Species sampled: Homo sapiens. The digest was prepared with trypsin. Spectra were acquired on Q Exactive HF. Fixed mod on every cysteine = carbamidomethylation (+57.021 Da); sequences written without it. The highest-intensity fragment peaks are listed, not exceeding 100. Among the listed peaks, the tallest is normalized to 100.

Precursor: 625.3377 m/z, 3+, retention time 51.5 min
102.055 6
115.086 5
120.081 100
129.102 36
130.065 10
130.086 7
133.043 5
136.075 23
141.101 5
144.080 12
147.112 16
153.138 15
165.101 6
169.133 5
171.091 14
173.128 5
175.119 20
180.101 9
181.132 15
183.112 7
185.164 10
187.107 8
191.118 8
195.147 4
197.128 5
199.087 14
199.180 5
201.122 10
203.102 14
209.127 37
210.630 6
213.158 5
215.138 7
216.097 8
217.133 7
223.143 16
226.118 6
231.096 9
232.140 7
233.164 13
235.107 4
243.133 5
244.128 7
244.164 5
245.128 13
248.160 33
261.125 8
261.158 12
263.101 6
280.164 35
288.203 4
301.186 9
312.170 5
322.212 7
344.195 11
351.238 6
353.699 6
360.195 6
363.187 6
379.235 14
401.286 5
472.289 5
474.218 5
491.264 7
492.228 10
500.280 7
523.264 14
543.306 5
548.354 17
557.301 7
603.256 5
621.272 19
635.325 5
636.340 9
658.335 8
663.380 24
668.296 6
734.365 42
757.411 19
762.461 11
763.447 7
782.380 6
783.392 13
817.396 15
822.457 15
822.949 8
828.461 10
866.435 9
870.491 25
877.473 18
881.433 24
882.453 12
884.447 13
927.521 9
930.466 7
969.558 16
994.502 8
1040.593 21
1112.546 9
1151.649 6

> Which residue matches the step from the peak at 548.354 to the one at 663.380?
The spacing of 115.026 matches asparagine (N) with deamidation, whose residue mass is 115.027.

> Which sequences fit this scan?
TELRPGETLN(+0.98)VN(+0.98)FLLR (0.99)

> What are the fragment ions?
Imm-F = 120.08 | y5 = 663.38 | y1 = 175.12 | y13-NH3^2+ = 757.41 | y7 = 877.47 | y4 = 548.35 | y14^2+ = 822.46 | a2 = 203.10 | b8 = 884.45 | b7 = 783.39 | b10 = 1112.55 | b8-H2O = 866.44 | b2 = 231.10 | b6-H2O = 636.34 | b4 = 500.28 | Imm-E = 102.06 | y3 = 401.29 | a4 = 472.29 | y2 = 288.20

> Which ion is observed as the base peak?
The ion at m/z 120.081 is Imm-F, corresponding to the immonium ion of phenylalanine.

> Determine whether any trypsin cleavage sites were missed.
No missed sites.

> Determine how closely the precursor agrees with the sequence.
A theoretical m/z of 625.3388 puts the error at -1.7 ppm.